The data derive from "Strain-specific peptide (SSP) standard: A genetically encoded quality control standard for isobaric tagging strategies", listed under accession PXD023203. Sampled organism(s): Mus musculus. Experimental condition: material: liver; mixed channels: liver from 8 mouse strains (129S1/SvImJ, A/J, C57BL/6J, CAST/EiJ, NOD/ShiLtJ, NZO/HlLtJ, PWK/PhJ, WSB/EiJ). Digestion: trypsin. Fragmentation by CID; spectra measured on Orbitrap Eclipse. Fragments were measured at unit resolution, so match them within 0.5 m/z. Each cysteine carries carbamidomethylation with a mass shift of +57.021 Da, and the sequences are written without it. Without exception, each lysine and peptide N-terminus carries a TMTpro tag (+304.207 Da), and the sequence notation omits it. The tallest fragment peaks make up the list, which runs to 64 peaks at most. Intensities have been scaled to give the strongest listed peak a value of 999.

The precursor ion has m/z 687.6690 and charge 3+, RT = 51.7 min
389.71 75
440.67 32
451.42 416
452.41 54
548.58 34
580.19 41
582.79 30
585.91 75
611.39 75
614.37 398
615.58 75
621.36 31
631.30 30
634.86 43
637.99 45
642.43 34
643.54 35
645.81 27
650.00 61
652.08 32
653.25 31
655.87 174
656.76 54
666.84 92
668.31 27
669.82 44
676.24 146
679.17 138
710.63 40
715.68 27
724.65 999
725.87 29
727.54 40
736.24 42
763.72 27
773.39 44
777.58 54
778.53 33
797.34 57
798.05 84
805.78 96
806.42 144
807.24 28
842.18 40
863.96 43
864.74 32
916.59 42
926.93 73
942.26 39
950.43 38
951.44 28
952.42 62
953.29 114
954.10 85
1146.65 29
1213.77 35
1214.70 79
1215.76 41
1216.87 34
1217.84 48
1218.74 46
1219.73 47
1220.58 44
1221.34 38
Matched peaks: 451.42 y(1) | 614.37 y(2) | 777.58 y(3) | 724.65 b(9)^2 | 805.78 b(10)^2 | 452.41 y(1) 13C | 778.53 y(3) 13C
Proposed peptide: TCSCLDENYYK, 98%
Modifications: only the fixed ones
Formula: C76[13C]14H139N17[15N]4O29S2
Calculated monoisotopic mass: 2059.9840 Da
Matched intensity: 40%
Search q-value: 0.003
Source protein: Homogentisate 1,2-dioxygenase (Hgd, O09173)
Residues: 415-425
Taxon: Mus musculus
Measured neutral mass: 2059.985 Da
Order taken from the database: T1-N8